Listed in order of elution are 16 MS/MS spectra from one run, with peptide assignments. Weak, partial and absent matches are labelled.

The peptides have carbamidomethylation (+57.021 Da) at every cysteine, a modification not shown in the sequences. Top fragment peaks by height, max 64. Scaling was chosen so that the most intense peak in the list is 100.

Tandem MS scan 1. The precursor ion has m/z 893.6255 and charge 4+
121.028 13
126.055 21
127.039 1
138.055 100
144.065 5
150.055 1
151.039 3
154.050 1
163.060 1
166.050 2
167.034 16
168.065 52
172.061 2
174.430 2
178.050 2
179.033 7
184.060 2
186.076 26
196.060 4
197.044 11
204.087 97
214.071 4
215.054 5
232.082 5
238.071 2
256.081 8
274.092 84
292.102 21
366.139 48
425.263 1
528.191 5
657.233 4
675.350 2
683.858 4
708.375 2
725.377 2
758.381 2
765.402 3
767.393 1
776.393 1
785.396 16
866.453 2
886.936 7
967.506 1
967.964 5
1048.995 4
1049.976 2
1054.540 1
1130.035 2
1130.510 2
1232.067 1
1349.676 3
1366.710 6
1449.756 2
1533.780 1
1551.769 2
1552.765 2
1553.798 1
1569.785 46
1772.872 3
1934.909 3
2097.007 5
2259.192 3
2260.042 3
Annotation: {"y3 +HLR": 425.263, "y6 +PGE": 708.375, "y7 +G": 765.402, "y8 +T": 866.453, "y9 +T": 967.506, "y10 +S": 1054.540, "HexNAc fragment": 138.055, "HexNAc fragment": 144.065, "HexNAc-2H2O": 168.065, "HexNAc-H2O": 186.076, "HexNAc": 204.087, "NeuAc-H2O": 274.092, "NeuAc": 292.102, "HexHexNAc": 366.139, "Hex2HexNAc": 528.191, "HexHexNAcNeuAc": 657.233, "Y0^2": 683.858, "Y1^2": 785.396, "Y2^2": 886.936, "Y3^2": 967.964, "Y4^2": 1048.995, "Y5^2": 1130.035, "Y0": 1366.710, "Y1": 1569.785, "Y2": 1772.872, "Y3": 1934.909, "Y4": 2097.007}
Peptide: VVN[+2204.7724]STTGPGEHLR (prob. 90%)
Mass error: +0.1 ppm
Share of listed intensity explained: 79%

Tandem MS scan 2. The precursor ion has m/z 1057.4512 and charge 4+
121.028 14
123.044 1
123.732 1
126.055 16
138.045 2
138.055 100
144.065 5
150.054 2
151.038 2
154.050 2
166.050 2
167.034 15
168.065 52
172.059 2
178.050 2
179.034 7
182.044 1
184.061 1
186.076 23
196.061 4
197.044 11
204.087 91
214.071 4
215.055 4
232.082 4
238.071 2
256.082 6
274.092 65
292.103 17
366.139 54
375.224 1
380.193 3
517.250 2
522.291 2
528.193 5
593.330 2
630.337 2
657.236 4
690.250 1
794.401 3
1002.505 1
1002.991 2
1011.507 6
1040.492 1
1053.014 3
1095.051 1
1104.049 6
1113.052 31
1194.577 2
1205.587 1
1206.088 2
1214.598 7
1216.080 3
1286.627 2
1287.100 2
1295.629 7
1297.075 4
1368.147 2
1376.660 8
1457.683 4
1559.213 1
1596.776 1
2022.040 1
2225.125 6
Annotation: {"y3 +LDK": 375.224, "y4 +F": 522.291, "y5 +A": 593.330, "y7 +SN": 794.401, "b3 +ELH": 380.193, "b4 +H": 517.250, "b5 +L": 630.337, "HexNAc fragment": 138.055, "HexNAc fragment": 144.065, "HexNAc-2H2O": 168.065, "HexNAc-H2O": 186.076, "HexNAc": 204.087, "NeuAc-H2O": 274.092, "NeuAc": 292.103, "HexHexNAc": 366.139, "Hex2HexNAc": 528.193, "HexHexNAcNeuAc": 657.236, "Y0^2": 1011.507, "Y1^2": 1113.052, "Y2^2": 1214.598}
Peptide: ELHHLQEQN[+2204.7724]VSNAFLDK (prob. 90%)
Mass error: +1.6 ppm
Share of listed intensity explained: 74%

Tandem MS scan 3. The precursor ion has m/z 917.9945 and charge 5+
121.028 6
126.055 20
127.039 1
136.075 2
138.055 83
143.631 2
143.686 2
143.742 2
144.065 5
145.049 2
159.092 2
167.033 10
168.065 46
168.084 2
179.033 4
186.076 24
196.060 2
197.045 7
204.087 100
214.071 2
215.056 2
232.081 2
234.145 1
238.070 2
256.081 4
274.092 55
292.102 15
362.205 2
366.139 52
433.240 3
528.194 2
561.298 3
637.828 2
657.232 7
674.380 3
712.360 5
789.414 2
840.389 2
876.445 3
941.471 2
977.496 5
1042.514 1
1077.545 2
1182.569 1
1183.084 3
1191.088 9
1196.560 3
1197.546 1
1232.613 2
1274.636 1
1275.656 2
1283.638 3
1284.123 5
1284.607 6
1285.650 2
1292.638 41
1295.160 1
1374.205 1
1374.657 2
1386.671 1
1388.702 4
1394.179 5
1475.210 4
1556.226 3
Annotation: {"y2 +SK": 234.145, "y3 +Q": 362.205, "y4 +A": 433.240, "y5 +Q": 561.298, "y6 +L": 674.380, "y7 +D": 789.414, "y8 +S": 876.445, "y9 +T": 977.496, "y12 +PSL": 1274.636, "y12^2": 637.828, "y14 +GG": 1388.702, "y18^2": 941.471, "b14-18": 1386.671, "HexNAc fragment": 138.055, "HexNAc fragment": 144.065, "HexNAc-2H2O": 168.065, "HexNAc-H2O": 186.076, "HexNAc": 204.087, "NeuAc-H2O": 274.092, "NeuAc": 292.102, "HexHexNAc": 366.139, "Hex2HexNAc": 528.194, "HexHexNAcNeuAc": 657.232, "Y0^2": 1191.088, "Y1^2": 1292.638, "Y2^2": 1394.179, "Y3^2": 1475.210, "Y4^2": 1556.226}
Peptide: NN[+2204.7724]ATVHEQVGGPSLTSDLQAQSK (prob. 90%)
Mass error: +0.4 ppm
Share of listed intensity explained: 81%

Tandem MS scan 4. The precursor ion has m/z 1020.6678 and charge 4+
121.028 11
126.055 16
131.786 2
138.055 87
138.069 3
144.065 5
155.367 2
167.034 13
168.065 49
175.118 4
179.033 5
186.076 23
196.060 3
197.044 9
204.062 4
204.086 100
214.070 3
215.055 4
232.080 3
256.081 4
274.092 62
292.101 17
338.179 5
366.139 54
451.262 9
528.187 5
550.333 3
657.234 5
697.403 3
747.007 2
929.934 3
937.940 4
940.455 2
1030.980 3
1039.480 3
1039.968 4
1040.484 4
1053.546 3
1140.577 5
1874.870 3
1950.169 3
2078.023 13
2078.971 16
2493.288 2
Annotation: {"y1 +R": 175.118, "y2 +Y": 338.179, "y3 +L": 451.262, "y4 +V": 550.333, "y5 +F": 697.403, "y8 +NNQ": 1053.546, "y9 +S": 1140.577, "HexNAc fragment": 138.055, "HexNAc fragment": 144.065, "HexNAc-2H2O": 168.065, "HexNAc-H2O": 186.076, "HexNAc": 204.086, "NeuAc-H2O": 274.092, "NeuAc": 292.101, "HexHexNAc": 366.139, "Hex2HexNAc": 528.187, "HexHexNAcNeuAc": 657.234, "Y0^2": 937.940, "Y1^2": 1039.480, "Y0": 1874.870}
Peptide: YNSQN[+2204.7724]QSNNQFVLYR (prob. 90%)
Mass error: -0.3 ppm
Share of listed intensity explained: 77%

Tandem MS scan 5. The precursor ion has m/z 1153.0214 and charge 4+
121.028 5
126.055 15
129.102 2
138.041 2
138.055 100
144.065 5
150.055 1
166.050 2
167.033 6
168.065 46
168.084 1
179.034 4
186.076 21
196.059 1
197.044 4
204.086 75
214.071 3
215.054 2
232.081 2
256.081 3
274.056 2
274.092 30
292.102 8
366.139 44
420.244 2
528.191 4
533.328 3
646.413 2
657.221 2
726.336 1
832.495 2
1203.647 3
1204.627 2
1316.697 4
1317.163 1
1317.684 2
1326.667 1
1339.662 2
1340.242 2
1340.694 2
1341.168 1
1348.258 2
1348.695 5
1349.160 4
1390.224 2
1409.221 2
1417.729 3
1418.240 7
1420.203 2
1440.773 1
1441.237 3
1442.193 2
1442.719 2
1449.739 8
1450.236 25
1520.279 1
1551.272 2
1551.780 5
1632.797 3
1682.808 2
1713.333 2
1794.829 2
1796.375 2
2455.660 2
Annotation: {"y4": 420.244, "y5 +L": 533.328, "y6 +L": 646.413, "y7 +W": 832.495, "y10 +NEQ": 1203.647, "y11 +I": 1316.697, "y1-18": 129.102, "HexNAc fragment": 138.055, "HexNAc fragment": 144.065, "HexNAc-2H2O": 168.065, "HexNAc-H2O": 186.076, "HexNAc": 204.086, "NeuAc-H2O": 274.092, "NeuAc": 292.102, "HexHexNAc": 366.139, "Hex2HexNAc": 528.191, "Y1^2": 1449.739, "Y2^2": 1551.272, "Y4^2": 1713.333, "Y1^2 iso1": 1450.236, "Y2^2 iso1": 1551.780}
Peptide: M[+15.9949]VSHHN[+1913.6770]LTTGATLINEQWLLTTAK (prob. 90%)
Mass error: -0.1 ppm
Share of listed intensity explained: 77%

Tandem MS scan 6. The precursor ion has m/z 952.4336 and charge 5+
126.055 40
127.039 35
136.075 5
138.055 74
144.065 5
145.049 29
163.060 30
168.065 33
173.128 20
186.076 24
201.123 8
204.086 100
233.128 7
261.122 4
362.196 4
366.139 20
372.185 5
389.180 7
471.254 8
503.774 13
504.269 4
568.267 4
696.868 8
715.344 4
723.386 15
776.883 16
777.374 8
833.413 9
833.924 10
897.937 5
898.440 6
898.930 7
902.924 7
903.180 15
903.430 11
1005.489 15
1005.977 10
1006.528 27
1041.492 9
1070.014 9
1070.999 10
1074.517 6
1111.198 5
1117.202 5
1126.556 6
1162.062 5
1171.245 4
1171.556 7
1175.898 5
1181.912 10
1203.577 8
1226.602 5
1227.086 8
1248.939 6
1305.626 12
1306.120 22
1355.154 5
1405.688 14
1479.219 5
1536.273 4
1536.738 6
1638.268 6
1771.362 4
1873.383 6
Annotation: {"y6": 723.386, "y6^2": 362.196, "y9 +PSV": 1006.528, "y9^2": 503.774, "y13^2": 696.868, "y14^2 +C": 776.883, "y16^2 +EL": 897.937, "y18^2 +SQ": 1005.489, "y19^2 +E": 1070.014, "y20^2 +L": 1126.556, "y21^2 +A": 1162.062, "y22^2 +E": 1226.602, "y24^2 +SA": 1305.626, "y25^2 +V": 1355.154, "y26^2 +T": 1405.688, "y27^2 +F": 1479.219, "b2 +SL": 201.123, "b4 +GN": 372.185, "b5 +V": 471.254, "b8 +NFT": 833.413, "b6-17": 568.267, "b7-17": 715.344, "a2": 173.128, "HexNAc fragment": 138.055, "HexNAc fragment": 144.065, "HexNAc-2H2O": 168.065, "HexNAc-H2O": 186.076, "HexNAc": 204.086, "HexHexNAc": 366.139, "Y1^3": 1248.939, "Y0^2": 1771.362, "y16^2 iso1": 898.440, "y24^2 iso1": 1306.120}
Peptide: SLGNVN[+1216.4229]FTVSAEALESQELCGTEVPSVPEHGRK (prob. 90%)
Mass error: -1.4 ppm
Share of listed intensity explained: 61%

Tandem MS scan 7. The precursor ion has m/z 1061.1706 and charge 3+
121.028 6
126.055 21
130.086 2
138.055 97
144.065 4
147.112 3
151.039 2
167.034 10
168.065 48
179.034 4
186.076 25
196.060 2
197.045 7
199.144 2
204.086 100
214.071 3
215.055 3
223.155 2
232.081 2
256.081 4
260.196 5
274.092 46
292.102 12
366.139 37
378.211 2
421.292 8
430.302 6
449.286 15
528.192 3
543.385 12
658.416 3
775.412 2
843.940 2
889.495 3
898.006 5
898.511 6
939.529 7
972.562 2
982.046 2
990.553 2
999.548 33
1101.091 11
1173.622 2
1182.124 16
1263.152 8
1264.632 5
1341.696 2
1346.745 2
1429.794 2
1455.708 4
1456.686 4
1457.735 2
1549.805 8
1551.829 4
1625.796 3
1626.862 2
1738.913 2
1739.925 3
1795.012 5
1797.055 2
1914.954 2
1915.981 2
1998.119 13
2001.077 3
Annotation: {"y1 +K": 147.112, "y2 +I": 260.196, "y4 +GL": 430.302, "y5 +I": 543.385, "y6 +D": 658.416, "y9 +SQV": 972.562, "b2 +VV": 199.144, "b4 +LH": 449.286, "y1-17": 130.086, "a4": 421.292, "HexNAc fragment": 138.055, "HexNAc fragment": 144.065, "HexNAc-2H2O": 168.065, "HexNAc-H2O": 186.076, "HexNAc": 204.086, "NeuAc-H2O": 274.092, "NeuAc": 292.102, "HexHexNAc": 366.139, "Hex2HexNAc": 528.192, "Y0^2": 898.006, "Y1^2": 999.548, "Y2^2": 1101.091, "Y0": 1795.012, "Y0^2 iso1": 898.511}
Peptide: VVLHPN[+1386.4920]YSQVDIGLIK (prob. 90%)
Mass error: -1.9 ppm
Share of listed intensity explained: 74%

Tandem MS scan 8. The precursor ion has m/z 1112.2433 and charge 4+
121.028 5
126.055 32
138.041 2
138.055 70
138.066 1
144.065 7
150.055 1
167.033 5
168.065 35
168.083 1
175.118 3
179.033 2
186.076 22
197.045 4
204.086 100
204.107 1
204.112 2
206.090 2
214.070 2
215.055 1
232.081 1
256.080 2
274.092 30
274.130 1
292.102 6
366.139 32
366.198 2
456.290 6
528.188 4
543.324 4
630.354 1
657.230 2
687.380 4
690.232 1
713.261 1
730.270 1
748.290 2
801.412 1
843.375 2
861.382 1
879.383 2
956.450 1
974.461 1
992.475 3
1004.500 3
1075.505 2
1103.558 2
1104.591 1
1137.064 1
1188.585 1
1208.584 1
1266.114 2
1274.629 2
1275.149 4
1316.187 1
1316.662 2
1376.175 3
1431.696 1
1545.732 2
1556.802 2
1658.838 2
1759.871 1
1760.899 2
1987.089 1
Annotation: {"y1 +R": 175.118, "y4 +PAI": 456.290, "y5 +S": 543.324, "y6 +S": 630.354, "y7 +G": 687.380, "y8 +N": 801.412, "y15": 1556.802, "b9": 879.383, "b10 +L": 992.475, "b8-18": 748.290, "b9-18": 861.382, "b10-18": 974.461, "b11-18": 1075.505, "b12-18": 1188.585, "HexNAc fragment": 138.055, "HexNAc fragment": 144.065, "HexNAc-2H2O": 168.065, "HexNAc-H2O": 186.076, "HexNAc": 204.086, "NeuAc-H2O": 274.092, "NeuAc": 292.102, "HexHexNAc": 366.139, "Hex2HexNAc": 528.188, "HexHexNAcNeuAc": 657.230, "Y0^2": 1274.629, "Y1^2": 1376.175}
Peptide: GCSSSTSVLLTLDNNVVNGSSPAIR carrying about 1898 Da of N-glycan of unsettled composition (prob. 90%)

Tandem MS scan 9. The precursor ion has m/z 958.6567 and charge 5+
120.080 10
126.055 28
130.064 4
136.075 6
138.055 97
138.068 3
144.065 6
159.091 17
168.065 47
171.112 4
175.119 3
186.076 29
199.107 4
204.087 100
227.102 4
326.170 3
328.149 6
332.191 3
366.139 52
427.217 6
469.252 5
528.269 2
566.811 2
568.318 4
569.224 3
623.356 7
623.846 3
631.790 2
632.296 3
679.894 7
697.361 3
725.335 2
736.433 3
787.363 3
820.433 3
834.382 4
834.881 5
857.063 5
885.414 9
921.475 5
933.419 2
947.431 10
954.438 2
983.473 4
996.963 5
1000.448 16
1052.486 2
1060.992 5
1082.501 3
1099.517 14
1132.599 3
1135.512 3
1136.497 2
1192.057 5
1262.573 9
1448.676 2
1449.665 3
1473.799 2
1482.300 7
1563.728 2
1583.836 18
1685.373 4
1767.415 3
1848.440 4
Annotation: {"y1 +R": 175.119, "y7": 820.433, "y8 +T": 921.475, "b10": 1132.599, "b10^2": 566.811, "b11^2 +L": 623.356, "b12^2 +L": 679.894, "b13^2 +L": 736.433, "HexNAc fragment": 138.055, "HexNAc fragment": 144.065, "HexNAc-2H2O": 168.065, "HexNAc-H2O": 186.076, "HexNAc": 204.087, "HexHexNAc": 366.139, "Y0^2": 1482.300, "Y1^2": 1583.836, "Y2^2": 1685.373, "int(LG)": 171.112}
Peptide: LSLHRPALEDLLLGSEAN[+1825.6610]LTCTLTGLR (prob. 90%)
Mass error: -1.0 ppm
Share of listed intensity explained: 62%

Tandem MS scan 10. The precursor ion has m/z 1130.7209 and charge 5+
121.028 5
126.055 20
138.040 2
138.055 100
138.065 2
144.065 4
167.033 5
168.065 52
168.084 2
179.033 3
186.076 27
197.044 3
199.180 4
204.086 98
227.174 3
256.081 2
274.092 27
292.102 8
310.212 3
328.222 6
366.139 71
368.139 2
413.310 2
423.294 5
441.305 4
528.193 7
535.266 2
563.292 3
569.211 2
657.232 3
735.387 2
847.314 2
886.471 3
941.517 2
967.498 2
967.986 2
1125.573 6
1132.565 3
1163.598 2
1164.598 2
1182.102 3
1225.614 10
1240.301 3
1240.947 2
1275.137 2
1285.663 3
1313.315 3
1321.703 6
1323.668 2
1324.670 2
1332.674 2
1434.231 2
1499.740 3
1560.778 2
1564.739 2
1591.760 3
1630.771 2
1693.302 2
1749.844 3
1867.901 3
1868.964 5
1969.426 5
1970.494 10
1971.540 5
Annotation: nothing assigned
Peptide: unidentified

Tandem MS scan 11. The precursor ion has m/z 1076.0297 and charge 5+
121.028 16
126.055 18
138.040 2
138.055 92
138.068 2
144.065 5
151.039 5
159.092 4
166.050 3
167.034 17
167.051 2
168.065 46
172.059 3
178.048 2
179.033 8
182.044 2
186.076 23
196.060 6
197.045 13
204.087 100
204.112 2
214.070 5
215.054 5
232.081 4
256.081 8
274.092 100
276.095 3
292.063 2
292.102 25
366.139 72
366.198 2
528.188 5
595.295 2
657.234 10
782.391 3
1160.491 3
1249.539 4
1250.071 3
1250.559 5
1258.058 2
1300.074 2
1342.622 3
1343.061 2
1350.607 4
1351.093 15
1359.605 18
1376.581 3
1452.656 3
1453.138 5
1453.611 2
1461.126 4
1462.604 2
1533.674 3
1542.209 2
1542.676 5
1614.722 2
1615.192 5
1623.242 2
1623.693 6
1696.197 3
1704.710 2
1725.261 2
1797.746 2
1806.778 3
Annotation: {"y4": 595.295, "y9": 1160.491, "y11 +TD": 1376.581, "b6": 782.391, "HexNAc fragment": 138.055, "HexNAc fragment": 144.065, "HexNAc-2H2O": 168.065, "HexNAc-H2O": 186.076, "HexNAc": 204.087, "NeuAc-H2O": 274.092, "NeuAc": 292.102, "HexHexNAc": 366.139, "Hex2HexNAc": 528.188, "HexHexNAcNeuAc": 657.234, "Y0^2": 1258.058, "Y1^2": 1359.605, "Y2^2": 1461.126}
Peptide: QQQHLFGSNVTDCSGNFCLFR and an N-glycan of composition HexNAc5Hex6NeuAc3 (+2861.000 Da), position not fixed by the fragments (prob. 90%)

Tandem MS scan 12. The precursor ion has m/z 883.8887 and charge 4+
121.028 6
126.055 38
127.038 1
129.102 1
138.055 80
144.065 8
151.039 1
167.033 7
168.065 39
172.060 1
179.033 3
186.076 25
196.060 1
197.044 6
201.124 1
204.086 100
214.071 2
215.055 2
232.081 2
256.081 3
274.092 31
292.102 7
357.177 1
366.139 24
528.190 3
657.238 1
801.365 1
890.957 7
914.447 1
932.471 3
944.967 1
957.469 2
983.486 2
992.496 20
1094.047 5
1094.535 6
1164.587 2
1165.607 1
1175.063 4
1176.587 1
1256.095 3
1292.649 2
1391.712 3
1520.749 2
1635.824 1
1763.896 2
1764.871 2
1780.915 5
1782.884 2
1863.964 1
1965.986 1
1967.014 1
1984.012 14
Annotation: {"b3 +DLQ": 357.177, "b7": 801.365, "b8 +I": 914.447, "b10 +LH": 1164.587, "b11 +Q": 1292.649, "b12 +V": 1391.712, "b13 +E": 1520.749, "y1-18": 129.102, "a2": 201.124, "HexNAc fragment": 138.055, "HexNAc fragment": 144.065, "HexNAc-2H2O": 168.065, "HexNAc-H2O": 186.076, "HexNAc": 204.086, "NeuAc-H2O": 274.092, "NeuAc": 292.102, "HexHexNAc": 366.139, "Hex2HexNAc": 528.190, "HexHexNAcNeuAc": 657.238, "Y0^2": 890.957, "Y1^2": 992.496, "Y2^2": 1094.047, "Y3^2": 1175.063, "Y4^2": 1256.095, "Y0": 1780.915, "Y1": 1984.012}
Peptide: DLQSLEDILHQVEN[+1751.6242]K (prob. 90%)
Mass error: +0.3 ppm
Share of listed intensity explained: 79%

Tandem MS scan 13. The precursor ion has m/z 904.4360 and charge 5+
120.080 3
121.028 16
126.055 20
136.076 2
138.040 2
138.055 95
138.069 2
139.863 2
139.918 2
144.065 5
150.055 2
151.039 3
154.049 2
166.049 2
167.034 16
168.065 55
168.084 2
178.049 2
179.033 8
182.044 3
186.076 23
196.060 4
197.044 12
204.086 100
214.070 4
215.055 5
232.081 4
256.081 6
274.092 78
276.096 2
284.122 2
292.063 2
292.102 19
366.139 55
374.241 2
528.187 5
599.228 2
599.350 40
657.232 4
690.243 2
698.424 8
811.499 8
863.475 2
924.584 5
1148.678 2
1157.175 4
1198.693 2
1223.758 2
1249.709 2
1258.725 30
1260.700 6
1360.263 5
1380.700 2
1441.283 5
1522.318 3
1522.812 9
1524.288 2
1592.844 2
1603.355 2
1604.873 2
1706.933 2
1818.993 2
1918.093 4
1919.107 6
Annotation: {"y3 +NLK": 374.241, "y5 +PQ": 599.350, "y6 +V": 698.424, "y7 +L": 811.499, "y8 +I": 924.584, "y11 +SLV": 1223.758, "b8": 863.475, "HexNAc fragment": 138.055, "HexNAc fragment": 144.065, "HexNAc-2H2O": 168.065, "HexNAc-H2O": 186.076, "HexNAc": 204.086, "NeuAc-H2O": 274.092, "NeuAc": 292.102, "HexHexNAc": 366.139, "Hex2HexNAc": 528.187, "HexHexNAcNeuAc": 657.232, "Y0^2": 1157.175, "Y1^2": 1258.725, "Y2^2": 1360.263, "Y3^2": 1441.283, "Y4^2": 1522.318, "Y5^2": 1603.355, "Y4^2 iso1": 1522.812}
Peptide: VGQLQLSHN[+2204.7724]LSLVILVPQNLK (prob. 90%)
Mass error: +2.9 ppm
Share of listed intensity explained: 77%

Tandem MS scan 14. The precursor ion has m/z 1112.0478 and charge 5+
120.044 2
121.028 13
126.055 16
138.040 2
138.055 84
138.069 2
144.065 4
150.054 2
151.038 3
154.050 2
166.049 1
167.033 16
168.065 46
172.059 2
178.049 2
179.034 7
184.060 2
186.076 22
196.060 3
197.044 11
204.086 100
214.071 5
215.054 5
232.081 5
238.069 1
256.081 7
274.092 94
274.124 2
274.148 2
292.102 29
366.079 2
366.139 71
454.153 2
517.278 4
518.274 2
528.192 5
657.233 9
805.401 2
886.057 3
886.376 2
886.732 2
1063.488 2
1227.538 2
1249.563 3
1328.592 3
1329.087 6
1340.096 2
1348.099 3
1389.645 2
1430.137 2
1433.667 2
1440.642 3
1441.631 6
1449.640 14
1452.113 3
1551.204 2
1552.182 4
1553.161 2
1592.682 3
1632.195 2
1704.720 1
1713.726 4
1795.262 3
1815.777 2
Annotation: {"y4": 517.278, "y6 +CK": 805.401, "y8 +EE": 1063.488, "y9 +W": 1249.563, "HexNAc fragment": 138.055, "HexNAc fragment": 144.065, "HexNAc-2H2O": 168.065, "HexNAc-H2O": 186.076, "HexNAc": 204.086, "NeuAc-H2O": 274.092, "NeuAc": 292.102, "HexHexNAc": 366.139, "Hex2HexNAc": 528.192, "HexHexNAcNeuAc": 657.233, "Y0^2": 1348.099, "Y1^2": 1449.640, "Y3^2": 1632.195}
Peptide: ELPGVCN[+2861.0001]ETMMALWEECKPCLK (prob. 90%)
Mass error: +0.7 ppm
Share of listed intensity explained: 74%

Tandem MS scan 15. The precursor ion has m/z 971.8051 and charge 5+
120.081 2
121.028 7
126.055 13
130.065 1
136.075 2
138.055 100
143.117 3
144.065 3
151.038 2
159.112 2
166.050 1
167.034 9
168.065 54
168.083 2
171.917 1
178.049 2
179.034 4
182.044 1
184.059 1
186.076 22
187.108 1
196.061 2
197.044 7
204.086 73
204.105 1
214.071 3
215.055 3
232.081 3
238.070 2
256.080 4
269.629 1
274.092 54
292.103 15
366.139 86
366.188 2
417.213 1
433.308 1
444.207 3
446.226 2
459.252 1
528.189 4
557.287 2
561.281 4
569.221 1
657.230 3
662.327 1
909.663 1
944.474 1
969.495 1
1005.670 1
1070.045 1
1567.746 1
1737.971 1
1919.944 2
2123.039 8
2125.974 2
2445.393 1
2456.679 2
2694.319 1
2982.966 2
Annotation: {"y4": 459.252, "b2 +SV": 187.108, "b4 +QE": 444.207, "b5 +I": 557.287, "a2": 159.112, "HexNAc fragment": 138.055, "HexNAc fragment": 144.065, "HexNAc-2H2O": 168.065, "HexNAc-H2O": 186.076, "HexNAc": 204.086, "NeuAc-H2O": 274.092, "NeuAc": 292.103, "HexHexNAc": 366.139, "Hex2HexNAc": 528.189, "HexHexNAcNeuAc": 657.230, "Y0": 1919.944, "Y1": 2123.039, "imm F": 120.081, "imm Y": 136.075}
Peptide: SVQEIQATFFYFTPN[+2935.0368]K (prob. 90%)
Mass error: +1.2 ppm
Share of listed intensity explained: 81%

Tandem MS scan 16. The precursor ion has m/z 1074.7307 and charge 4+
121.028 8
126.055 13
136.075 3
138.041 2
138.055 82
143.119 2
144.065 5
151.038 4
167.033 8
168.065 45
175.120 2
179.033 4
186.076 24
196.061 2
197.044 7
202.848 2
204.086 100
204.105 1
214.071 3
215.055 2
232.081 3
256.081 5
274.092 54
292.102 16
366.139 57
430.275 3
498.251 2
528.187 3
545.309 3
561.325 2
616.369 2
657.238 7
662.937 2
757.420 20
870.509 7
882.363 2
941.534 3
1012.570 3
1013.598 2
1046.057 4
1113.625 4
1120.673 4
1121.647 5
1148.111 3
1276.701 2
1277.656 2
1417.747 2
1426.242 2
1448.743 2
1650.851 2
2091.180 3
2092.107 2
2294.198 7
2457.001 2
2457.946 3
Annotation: {"y1 +R": 175.120, "y4 +AAL": 430.275, "y7 +PTE": 757.420, "y8 +L": 870.509, "y9 +A": 941.534, "y10 +A": 1012.570, "y11 +T": 1113.625, "y12 +Y": 1276.701, "b6": 545.309, "HexNAc fragment": 138.055, "HexNAc fragment": 144.065, "HexNAc-2H2O": 168.065, "HexNAc-H2O": 186.076, "HexNAc": 204.086, "NeuAc-H2O": 274.092, "NeuAc": 292.102, "HexHexNAc": 366.139, "Hex2HexNAc": 528.187, "HexHexNAcNeuAc": 657.238, "Y0^2": 1046.057, "Y1": 2294.198, "imm Y": 136.075}
Peptide: GFGVAIVGN[+2204.7724]YTAALPTEAALR (prob. 90%)
Mass error: +1.2 ppm
Share of listed intensity explained: 81%

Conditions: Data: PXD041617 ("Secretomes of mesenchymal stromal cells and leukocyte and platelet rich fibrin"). In terms of species, the sample is from Homo sapiens. Sample conditions: material: L-PRF conditioned medium; extract: conditioned medium, 3 kDa ultrafiltration. The proteins had been digested by trypsin. Peptides were fragmented with HCD and the spectra were recorded on LTQ Orbitrap Elite.